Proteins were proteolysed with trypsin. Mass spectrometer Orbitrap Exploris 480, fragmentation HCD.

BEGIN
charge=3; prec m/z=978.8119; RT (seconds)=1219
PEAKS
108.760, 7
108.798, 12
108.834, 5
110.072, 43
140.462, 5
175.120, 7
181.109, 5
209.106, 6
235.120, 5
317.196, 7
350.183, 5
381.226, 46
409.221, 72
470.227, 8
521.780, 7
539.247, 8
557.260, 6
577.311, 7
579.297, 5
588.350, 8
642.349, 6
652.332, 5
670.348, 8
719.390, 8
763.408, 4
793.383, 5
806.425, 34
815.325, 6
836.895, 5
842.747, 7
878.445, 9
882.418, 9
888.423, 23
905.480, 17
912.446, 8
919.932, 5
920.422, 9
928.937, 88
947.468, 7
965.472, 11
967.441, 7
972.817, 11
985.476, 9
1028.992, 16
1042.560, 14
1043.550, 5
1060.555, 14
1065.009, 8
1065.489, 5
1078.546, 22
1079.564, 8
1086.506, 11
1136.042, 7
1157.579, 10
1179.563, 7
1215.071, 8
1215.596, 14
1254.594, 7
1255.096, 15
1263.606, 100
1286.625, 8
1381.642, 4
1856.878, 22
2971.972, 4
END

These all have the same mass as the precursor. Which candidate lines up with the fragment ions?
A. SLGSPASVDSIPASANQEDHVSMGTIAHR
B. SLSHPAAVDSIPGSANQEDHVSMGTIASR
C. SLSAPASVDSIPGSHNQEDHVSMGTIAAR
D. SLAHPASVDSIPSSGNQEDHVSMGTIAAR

D.

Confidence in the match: secure
Assignments: 1263.606 y25^2, 928.937 y18^2, 409.221 b4, 381.226 a4, 110.072 immonium H, 806.425 y8, 888.423 y26^3, 1856.878 y18, 1078.546 b11, 905.480 y9, 1028.992 y20^2, 1255.096 y25-NH3^2, 1042.560 y10, 1060.555 b11-H2O, 972.817 p-H2O^3, 1086.506 y21^2, 965.472 b10, 1157.579 y11, 878.445 b9, 920.422 y18-NH3^2, 985.476 y19^2, 1065.009 b21^2, 588.350 y6, 1215.071 y24^2, 1286.625 y12, 719.390 y7, 470.227 int. PASVD, 317.196 y3, 521.780 y10^2, 175.120 y1, 1136.042 y22^2, 1254.594 y25-H2O^2, 1179.563 y23^2, 577.311 b6, 947.468 b10-H2O, 557.260 int. PASVDS, 209.106 int. AH, 919.932 y18-H2O^2, 793.383 y15^2, 836.895 y16^2, 181.109 int. AH-CO, 579.297 y11^2, 235.120 int. HP, 763.408 b8